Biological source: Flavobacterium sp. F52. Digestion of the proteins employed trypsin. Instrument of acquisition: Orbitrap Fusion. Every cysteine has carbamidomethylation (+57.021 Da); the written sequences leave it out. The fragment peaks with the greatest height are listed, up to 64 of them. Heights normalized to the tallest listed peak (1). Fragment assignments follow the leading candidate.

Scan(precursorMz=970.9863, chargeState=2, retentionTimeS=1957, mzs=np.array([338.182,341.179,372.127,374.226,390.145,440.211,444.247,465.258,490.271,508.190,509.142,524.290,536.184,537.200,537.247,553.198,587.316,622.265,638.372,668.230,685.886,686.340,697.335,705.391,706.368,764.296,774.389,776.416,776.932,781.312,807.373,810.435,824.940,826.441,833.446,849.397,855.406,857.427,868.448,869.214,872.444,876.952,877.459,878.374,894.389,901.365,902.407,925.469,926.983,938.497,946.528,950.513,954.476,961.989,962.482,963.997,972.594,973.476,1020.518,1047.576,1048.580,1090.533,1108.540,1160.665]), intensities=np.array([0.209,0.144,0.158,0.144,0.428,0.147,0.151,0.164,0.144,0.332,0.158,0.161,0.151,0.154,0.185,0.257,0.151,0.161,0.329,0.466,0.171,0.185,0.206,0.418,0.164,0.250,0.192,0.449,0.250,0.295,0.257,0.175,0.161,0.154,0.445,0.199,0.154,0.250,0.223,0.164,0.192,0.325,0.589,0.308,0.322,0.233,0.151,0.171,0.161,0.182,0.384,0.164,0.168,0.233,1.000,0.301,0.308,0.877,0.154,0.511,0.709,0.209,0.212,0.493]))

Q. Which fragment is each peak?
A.
705.391: y6
833.446: y7
946.528: y8
1047.576: y9
524.290: y9^2
1160.665: y10
776.416: y13^2
876.952: y15^2
390.145: b4
553.198: b5
668.230: b6
781.312: b7
894.389: b8
1108.540: b10
587.316: y5-17
465.258: y8-17^2
685.886: y12-18^2
824.940: y14-17^2
868.448: y15-17^2
372.127: b4-18
536.184: b5-17
764.296: b7-17
1090.533: b10-18
961.989: precursor-18^2
962.482: precursor-17^2
877.459: y15^2 M+1

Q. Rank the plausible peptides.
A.
1) GMSNYDILTLQTETAKR, 99%

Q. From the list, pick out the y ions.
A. y6, y7, y8, y9, y10, y13 and y15.

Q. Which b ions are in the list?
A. b4, b5, b6, b7, b8 and b10.